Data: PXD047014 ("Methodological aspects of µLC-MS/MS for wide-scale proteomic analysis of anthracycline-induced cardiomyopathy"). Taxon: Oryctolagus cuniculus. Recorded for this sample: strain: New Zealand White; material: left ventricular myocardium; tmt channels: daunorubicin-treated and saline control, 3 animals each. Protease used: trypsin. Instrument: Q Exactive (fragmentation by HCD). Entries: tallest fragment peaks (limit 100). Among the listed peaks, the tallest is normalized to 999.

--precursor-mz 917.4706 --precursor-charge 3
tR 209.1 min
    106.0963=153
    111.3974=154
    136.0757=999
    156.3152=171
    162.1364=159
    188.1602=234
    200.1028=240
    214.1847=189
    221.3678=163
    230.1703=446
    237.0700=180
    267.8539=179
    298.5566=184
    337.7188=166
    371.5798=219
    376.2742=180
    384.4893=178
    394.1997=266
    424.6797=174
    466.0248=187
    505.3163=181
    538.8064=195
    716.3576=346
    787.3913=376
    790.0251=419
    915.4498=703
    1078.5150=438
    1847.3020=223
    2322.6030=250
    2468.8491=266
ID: [TMT6plex]-WGDAGAQYVVESTGVFTTM[Oxidation]EK[TMT6plex]
Confidence: fairly high
PTMs: a TMT 6/10/11-plex tag on the N-terminus, oxidation on M19 and a TMT 6/10/11-plex tag on K21
Elemental formula: C117[13C]8H190N26[15N]2O39S
Monoisotopic mass: 2749.3675 Da
Precursor mass error: +8.2 ppm
Backbone bonds with an ion: 6 of 20
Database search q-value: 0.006
Precursor neutral mass: 2749.390 Da
Stretches of unproven order: W1-G5, V9-M19
Matched peaks: 136.0757 imm. Y; 200.1028 int(AGA); 230.1703 cleaved tag; 376.2742 y1; 505.3163 y2; 716.3576 b5; 787.3913 b6; 915.4498 b7; 1078.5150 b8